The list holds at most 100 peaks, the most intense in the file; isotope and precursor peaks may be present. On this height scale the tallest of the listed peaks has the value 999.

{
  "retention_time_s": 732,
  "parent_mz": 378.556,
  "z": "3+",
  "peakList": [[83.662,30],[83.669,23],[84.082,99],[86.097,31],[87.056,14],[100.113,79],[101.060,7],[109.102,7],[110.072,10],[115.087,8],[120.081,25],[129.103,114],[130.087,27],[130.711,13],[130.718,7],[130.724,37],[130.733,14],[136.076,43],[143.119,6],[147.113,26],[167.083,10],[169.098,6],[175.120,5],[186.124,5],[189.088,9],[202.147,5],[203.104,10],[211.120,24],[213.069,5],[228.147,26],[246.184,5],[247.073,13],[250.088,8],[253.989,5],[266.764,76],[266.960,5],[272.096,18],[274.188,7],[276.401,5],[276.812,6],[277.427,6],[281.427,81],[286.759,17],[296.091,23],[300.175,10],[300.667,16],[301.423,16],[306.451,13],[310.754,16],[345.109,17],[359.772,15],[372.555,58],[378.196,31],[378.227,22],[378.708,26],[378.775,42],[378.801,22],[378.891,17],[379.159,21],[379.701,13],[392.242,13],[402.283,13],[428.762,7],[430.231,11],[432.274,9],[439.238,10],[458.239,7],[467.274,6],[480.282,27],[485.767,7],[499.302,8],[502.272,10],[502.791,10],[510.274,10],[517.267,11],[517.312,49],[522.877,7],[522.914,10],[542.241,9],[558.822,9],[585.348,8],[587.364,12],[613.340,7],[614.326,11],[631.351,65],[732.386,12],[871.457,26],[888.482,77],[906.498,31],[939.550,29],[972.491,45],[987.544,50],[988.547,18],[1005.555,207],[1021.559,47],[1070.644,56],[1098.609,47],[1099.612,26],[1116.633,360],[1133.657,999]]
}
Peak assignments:
147.113	y1
246.184	y2
402.283	y3
517.312	y4
631.351	y5
228.147	b2
732.386	b6
888.482	b7
987.544	b8
129.103	y1-H2O
130.087	y1-NH3
499.302	y4-H2O
613.340	y5-H2O
614.326	y5-NH3
211.120	b2-NH3
300.175	b5-H2O 2+
300.667	b5-NH3 2+
871.457	b7-NH3
485.767	b8-NH3 2+
372.555	prec-H2O 3+
1133.657	prec
84.082	K-NH3 immonium
87.056	N immonium
120.081	F immonium
988.547	b8 M+1
Shortlist: {"ARFKNDRVK": 0.99}
Calculated mass: 1132.6465 Da
Share of listed intensity explained: 48%
Source protein: Nucleolar transcription factor 1 (UBTF, P17480)
Protein positions: 502-510
Order not fixed by the main ion series: A1-R2, F3-K4

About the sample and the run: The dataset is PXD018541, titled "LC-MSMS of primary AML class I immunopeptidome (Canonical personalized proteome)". The sample was taken from Homo sapiens. Sample conditions: material: xenograft tumor from NSG mouse; clinical group: acute myeloid leukemia; extract: MHC class I peptides. The experiment did not involve protease digestion of the sample. Mass spectrometer used: Q Exactive HF.